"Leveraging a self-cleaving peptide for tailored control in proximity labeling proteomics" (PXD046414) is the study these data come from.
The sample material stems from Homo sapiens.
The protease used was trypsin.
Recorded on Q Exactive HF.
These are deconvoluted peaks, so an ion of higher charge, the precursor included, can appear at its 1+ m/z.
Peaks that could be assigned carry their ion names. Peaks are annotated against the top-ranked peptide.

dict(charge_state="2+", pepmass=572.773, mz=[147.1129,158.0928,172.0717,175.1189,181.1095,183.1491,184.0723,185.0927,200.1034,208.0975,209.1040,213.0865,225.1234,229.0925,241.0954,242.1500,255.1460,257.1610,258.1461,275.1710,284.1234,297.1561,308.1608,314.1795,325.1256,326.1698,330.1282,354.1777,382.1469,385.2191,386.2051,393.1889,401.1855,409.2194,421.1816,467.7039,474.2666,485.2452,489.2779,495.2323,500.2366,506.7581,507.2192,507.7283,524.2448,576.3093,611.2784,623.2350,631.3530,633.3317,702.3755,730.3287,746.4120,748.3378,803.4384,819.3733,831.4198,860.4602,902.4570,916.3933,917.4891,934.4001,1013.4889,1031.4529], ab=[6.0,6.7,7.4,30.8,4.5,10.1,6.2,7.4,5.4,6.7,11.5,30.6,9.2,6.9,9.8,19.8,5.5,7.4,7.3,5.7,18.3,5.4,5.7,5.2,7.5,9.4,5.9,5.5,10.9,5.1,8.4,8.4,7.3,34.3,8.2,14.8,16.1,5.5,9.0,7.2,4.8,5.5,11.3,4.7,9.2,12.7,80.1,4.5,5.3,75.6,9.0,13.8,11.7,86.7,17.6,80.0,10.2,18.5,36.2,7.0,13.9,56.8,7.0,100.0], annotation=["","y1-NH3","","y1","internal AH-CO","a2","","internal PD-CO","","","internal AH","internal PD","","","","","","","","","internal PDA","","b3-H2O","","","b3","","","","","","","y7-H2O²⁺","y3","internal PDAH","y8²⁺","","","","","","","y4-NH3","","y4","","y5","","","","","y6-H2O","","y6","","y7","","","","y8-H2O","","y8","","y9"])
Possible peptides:
1) LPDAHSDYAR | 99%
Modifications: none; Molecular formula: C49H73N15O17; Intensity explained: 59%; Protein: RNA-binding protein 14 (RBM14, Q96PK6); Taxon: Homo sapiens; Measured neutral mass: 1143.531 Da; Stretches of unproven order: Y8-A9